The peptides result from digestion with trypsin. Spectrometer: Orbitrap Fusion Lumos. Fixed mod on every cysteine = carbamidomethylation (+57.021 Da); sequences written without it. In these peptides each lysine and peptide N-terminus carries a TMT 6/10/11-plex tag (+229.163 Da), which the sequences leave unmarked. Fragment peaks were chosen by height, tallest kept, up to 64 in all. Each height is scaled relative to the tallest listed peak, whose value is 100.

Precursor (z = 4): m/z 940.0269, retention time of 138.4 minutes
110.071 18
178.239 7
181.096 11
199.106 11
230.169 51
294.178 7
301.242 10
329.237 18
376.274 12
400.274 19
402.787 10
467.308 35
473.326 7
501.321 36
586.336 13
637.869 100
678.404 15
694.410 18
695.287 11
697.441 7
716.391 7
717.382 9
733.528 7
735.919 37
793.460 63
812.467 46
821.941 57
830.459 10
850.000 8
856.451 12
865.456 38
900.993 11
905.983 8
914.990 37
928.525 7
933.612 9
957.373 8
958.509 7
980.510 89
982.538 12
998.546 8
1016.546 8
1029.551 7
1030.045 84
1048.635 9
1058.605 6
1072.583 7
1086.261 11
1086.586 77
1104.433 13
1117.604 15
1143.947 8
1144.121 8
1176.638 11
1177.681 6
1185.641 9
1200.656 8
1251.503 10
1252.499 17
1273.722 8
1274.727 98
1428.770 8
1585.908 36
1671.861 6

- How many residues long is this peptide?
  The peptide is 26 residues long.

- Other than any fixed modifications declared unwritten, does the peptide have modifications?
  Modifications to report: none.

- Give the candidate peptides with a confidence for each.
  VATPVDWKDGDSVMVLPTIPEDEAKK 99%

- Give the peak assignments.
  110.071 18 ?
178.239 7 ?
181.096 11 internal TP-H2O
199.106 11 internal TP
230.169 51 intact tag
294.178 7 ?
301.242 10 a1
329.237 18 b1
376.274 12 y1
400.274 19 b2
402.787 10 y3²⁺
467.308 35 y4²⁺
473.326 7 a3
501.321 36 b3
586.336 13 ?
637.869 100 y7²⁺
678.404 15 b8²⁺
694.410 18 y8²⁺
695.287 11 ?
697.441 7 b5
716.391 7 internal WKDG
717.382 9 ?
733.528 7 y2
735.919 37 b9²⁺
793.460 63 y10²⁺
812.467 46 b6
821.941 57 b11²⁺
830.459 10 ?
850.000 8 y11²⁺
856.451 12 b12-H2O²⁺
865.456 38 b12²⁺
900.993 11 ?
905.983 8 b13-H2O²⁺
914.990 37 b13²⁺
928.525 7 ?
933.612 9 y4
957.373 8 ?
958.509 7 ?
980.510 89 b14²⁺
982.538 12 y20³⁺
998.546 8 b7
1016.546 8 ?
1029.551 7 ?
1030.045 84 b15²⁺
1048.635 9 y5
1058.605 6 ?
1072.583 7 ?
1086.261 11 y23³⁺
1086.586 77 b16²⁺
1104.433 13 ?
1117.604 15 ?
1143.947 8 ?
1144.121 8 y17²⁺
1176.638 11 b18-H2O²⁺
1177.681 6 y6
1185.641 9 b18²⁺
1200.656 8 ?
1251.503 10 ?
1252.499 17 ?
1273.722 8 ?
1274.727 98 y7
1428.770 8 ?
1585.908 36 y10
1671.861 6 ?

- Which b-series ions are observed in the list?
  b1, b2, b3, b5, b6, b7, b8, b9, b11, b12, b13, b14, b15, b16 and b18.

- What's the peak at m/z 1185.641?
  The signal at m/z 1185.641 corresponds to b18²⁺, namely the first 18 residues (VATPVDWKDGDSVMVLPT), charge 2+.

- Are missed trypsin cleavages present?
  It contains 2, located after K8 and K25.

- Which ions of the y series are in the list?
  y1, y2, y3, y4, y5, y6, y7, y8, y10, y11, y17, y20 and y23.